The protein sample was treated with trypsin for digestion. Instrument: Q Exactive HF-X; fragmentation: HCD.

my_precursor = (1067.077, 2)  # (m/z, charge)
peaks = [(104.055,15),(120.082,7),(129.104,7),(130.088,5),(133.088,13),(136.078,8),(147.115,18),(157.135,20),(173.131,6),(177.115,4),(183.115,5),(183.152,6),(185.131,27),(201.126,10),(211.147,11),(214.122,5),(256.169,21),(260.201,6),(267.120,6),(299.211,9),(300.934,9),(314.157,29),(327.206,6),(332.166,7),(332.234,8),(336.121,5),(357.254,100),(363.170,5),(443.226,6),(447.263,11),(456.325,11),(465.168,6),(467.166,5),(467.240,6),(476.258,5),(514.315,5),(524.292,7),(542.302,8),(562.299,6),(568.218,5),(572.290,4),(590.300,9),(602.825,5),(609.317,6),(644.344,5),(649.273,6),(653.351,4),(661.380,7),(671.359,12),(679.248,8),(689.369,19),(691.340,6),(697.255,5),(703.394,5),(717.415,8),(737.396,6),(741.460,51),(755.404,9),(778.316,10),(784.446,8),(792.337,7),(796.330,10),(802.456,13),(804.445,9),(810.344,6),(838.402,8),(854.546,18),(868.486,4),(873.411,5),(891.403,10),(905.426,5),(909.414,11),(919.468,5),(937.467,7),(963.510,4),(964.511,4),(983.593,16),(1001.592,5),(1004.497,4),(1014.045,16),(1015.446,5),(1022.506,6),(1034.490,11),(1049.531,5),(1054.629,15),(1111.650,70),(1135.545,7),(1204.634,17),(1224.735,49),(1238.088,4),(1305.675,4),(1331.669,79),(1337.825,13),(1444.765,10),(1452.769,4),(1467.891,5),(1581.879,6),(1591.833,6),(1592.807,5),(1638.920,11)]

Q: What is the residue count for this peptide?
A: Its length is 20 residues.

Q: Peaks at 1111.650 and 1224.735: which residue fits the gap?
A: The two peaks differ by 113.085; this matches leucine or isoleucine (L/I), residue mass 113.084.

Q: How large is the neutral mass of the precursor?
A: The m/z less the proton mass (1.00728), all multiplied by 2, is 2132.139 Da.

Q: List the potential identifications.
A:
#1 VTMYGN[+0.9840]EILGAELPSTVPLK	fairly confident

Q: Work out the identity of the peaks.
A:
immonium M	104.06
y1-H2O	129.10
y1-NH3	130.09
immonium Y	136.08
y1	147.12
a2	173.13
b2-H2O	183.12
internal LP-CO	183.15
b2	201.13
internal LP	211.15
y2	260.20
b3-H2O	314.16
b3	332.17
internal YGN[+0.9840]	336.12
y3	357.25
y4	456.33
internal YGN[+0.9840]E	465.17
internal MYGN[+0.9840]	467.17
b6-H2O	649.27
y7	741.46
b7-H2O	778.32
b7	796.33
y8	854.55
b8-H2O	891.40
b8	909.41
y9	983.59
b9-H2O	1004.50
b9	1022.51
y10	1054.63
y11	1111.65
y12	1224.74
y13	1337.83
y16	1638.92